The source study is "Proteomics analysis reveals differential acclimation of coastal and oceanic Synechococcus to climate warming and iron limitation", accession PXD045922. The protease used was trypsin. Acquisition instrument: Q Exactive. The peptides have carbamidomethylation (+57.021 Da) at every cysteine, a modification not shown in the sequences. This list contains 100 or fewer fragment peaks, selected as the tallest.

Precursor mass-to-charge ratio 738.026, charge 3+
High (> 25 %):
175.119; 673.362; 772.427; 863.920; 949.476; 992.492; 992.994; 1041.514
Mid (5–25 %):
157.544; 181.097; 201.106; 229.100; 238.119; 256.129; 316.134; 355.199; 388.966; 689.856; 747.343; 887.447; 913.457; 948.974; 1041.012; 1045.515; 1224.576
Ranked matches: not identified
Neutral mass: 2211.056 Da